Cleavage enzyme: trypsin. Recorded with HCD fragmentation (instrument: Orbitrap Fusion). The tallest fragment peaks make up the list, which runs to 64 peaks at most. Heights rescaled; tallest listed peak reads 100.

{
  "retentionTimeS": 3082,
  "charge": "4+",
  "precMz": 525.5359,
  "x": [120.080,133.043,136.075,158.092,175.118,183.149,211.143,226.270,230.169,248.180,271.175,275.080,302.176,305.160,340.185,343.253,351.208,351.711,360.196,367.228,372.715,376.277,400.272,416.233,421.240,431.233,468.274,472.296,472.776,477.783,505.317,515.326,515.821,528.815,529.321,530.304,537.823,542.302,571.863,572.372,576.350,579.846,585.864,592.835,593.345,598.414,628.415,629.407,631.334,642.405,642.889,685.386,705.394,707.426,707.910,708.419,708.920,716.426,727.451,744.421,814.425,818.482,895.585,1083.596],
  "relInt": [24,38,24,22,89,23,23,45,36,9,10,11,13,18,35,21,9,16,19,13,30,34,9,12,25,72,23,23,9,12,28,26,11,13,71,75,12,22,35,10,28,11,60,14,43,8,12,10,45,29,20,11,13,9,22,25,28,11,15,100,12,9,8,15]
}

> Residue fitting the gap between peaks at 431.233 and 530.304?
They sit 99.071 apart, and that matches valine (V) (residue mass 99.068).

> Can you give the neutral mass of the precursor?
2098.114 Da, from (m/z − 1.00728) × 4.

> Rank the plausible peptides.
* (+229.16)-HTYLPLEVC(+57.02)NIVAGQR | confident, 99%

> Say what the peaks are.
ion	m/z
y1 +R	175.118
y3 +GQ	360.196
y4 +A	431.233
y5 +V	530.304
b1 +(+229.16)-H	367.228
b2 +T	468.274
b3 +Y	631.334
b4 +L	744.421
b4++	372.715
b5++ +P	421.240
b6++ +L	477.783
b7 +E	1083.596
b7++	542.302
y1-NH3	158.092
a4	716.426
internal PLE	340.185
immonium C(cam)	133.043
immonium Y	136.075
cleaved tag	230.169

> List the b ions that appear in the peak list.
b1, b2, b3, b4, b5, b6 and b7.

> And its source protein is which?
Protein argonaute-4 (AGO4, Q9HCK5), residues 326 to 341 (shared; other genes: 3).

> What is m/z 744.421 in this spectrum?
m/z 744.421: b4, the first 4 residues (HTYL), charge 1+.